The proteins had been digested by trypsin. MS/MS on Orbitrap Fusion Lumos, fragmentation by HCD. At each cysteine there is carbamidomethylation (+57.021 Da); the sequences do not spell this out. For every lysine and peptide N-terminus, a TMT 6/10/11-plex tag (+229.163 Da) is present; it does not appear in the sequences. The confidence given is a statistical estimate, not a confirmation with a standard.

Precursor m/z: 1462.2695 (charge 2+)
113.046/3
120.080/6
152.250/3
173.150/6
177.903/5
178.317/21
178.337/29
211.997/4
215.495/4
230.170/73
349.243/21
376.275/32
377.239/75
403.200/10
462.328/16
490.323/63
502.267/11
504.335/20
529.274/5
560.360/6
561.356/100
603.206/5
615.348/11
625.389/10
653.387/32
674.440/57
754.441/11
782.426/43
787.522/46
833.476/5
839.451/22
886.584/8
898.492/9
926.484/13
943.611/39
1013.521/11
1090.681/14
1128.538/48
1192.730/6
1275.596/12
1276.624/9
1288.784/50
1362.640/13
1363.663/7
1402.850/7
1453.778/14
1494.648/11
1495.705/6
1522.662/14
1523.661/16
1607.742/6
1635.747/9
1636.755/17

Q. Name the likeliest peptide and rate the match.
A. FIYEGSSDFSCLPTFGVIIGQK
Probability correct: 99%

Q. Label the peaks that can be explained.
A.
376.275: y1
504.335: y2
561.356: y3
674.440: y4
787.522: y5
886.584: y6
943.611: y7
1090.681: y8
1288.784: y10
898.492: y14^2+
377.239: b1
490.323: b2
653.387: b3
782.426: b4
839.451: b5
926.484: b6
1013.521: b7
1128.538: b8
1275.596: b9
1362.640: b10
1522.662: b11
1635.747: b12
349.243: a1
462.328: a2
625.389: a3
403.200: internal PTFG
502.267: internal PTFGV
615.348: internal PTFGVI
120.080: imm F
230.170: tag ion
1523.661: b11 isotope
1636.755: b12 isotope

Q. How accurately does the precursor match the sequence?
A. Using the theoretical m/z of 1462.2694, one obtains an error of 0.0 ppm.

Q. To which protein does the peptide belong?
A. Peroxisomal multifunctional enzyme type 2 (HSD17B4, P51659), residues 363 to 384.

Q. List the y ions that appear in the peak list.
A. y1, y2, y3, y4, y5, y6, y7, y8, y10 and y14.